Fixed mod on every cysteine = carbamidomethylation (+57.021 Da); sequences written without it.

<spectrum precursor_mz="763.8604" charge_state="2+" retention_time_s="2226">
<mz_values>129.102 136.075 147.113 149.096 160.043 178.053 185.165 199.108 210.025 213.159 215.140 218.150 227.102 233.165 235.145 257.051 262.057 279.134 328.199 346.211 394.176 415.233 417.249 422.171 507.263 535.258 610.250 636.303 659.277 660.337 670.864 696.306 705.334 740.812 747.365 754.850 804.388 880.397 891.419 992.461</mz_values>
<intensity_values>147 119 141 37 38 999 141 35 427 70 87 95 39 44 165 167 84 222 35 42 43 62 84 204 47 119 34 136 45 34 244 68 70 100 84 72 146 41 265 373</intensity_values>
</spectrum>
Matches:
#1 [Gln->pyro-Glu]-QYFITSGSNEAQAK, probability 0.99
Chemical formula: C67H99N17O24
Precursor mass error: +0.9 ppm
Matched intensity: 42%
Bond coverage: 10 of 13
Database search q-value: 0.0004
From protein: Calcium-binding protein 4b (cbpD2, Q9GYD9)
Location: 112-125
Measured neutral mass: 1525.706 Da
Stretches of unproven order: Q1-F3, N9-E10
Explained peaks: y1-H2O = 129.10; Y immonium = 136.08; y1 = 147.11; y2 = 218.15; y3-H2O = 328.20; y3 = 346.21; a3 = 394.18; y4 = 417.25; b3 = 422.17; a4 = 507.26; b4 = 535.26; b5 = 636.30; y6 = 660.34; b6-H2O = 705.33; y7 = 747.37; precursor-H2O++ = 754.85; y8 = 804.39; y9 = 891.42; y10 = 992.46

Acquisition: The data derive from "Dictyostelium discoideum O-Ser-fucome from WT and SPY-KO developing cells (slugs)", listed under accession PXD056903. organism=Dictyostelium discoideum. Conditions of this sample: strain: AX3; genotype: wild type; treatment: immunoprecipitation with anti-O-Ser-fucose antibody; extract: anti-FOS immunoprecipitate. The digestion used trypsin. MS2 spectra: HCD, acquired on Q Exactive Plus.